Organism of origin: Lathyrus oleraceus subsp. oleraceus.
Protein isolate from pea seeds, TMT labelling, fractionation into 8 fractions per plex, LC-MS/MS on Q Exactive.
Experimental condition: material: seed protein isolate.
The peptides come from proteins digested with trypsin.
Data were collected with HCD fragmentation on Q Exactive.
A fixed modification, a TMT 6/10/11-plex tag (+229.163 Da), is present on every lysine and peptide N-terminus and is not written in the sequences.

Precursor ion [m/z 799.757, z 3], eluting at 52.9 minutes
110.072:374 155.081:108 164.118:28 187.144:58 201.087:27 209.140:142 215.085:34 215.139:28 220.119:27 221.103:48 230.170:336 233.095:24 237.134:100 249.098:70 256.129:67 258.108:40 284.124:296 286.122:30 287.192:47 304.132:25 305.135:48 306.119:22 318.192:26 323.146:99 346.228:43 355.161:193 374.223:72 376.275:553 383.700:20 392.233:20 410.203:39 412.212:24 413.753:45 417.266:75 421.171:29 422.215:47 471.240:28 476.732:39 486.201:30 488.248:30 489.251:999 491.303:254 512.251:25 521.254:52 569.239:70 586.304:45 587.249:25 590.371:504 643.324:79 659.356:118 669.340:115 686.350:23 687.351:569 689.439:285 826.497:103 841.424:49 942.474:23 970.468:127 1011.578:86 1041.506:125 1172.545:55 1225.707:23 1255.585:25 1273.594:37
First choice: GSDPTPGEAMTIGQHVVDK [near certain]
Modified residues: only the fixed ones; Molecular formula: C97[13C]8H171N25[15N]2O34S; Intensity explained: 89%; From protein: Oil body-associated protein 2A (KIW84_015179, A0A9D5BQ22); Position in protein: 15-33; Organism: Pisum sativum; Neutral mass: 2396.249 Da; Order not shown by the fragments: P6-G7, G13-Q14
Identified fragments: imm. H (110.072); internal PG (155.081); internal TI-CO (187.144); internal EA (201.087); internal HV-CO (209.140); internal MT-H2O (215.085); internal TI (215.139); tag ion (230.170); internal MT (233.095); internal HV (237.134); internal TPG (256.129); internal GEA (258.108); internal PGE (284.124); internal AMT-H2O (286.122); b1 (287.192); internal AMT (304.132); internal GQH (323.146); a2 (346.228); internal PGEA (355.161); b2 (374.223); y1 (376.275); y5^2 (413.753); internal GQHV (422.215); b3-H2O (471.240); internal PGEAM (486.201); b3 (489.251); y2 (491.303); b4 (586.304); internal PGEAMT (587.249); y3 (590.371); a5 (659.356); b5-H2O (669.340); b5 (687.351); y4 (689.439); y5 (826.497); b7 (841.424); a8 (942.474); b8 (970.468); y7 (1011.578); b9 (1041.506); b10 (1172.545); y9 (1225.707); b11-H2O (1255.585); b11 (1273.594)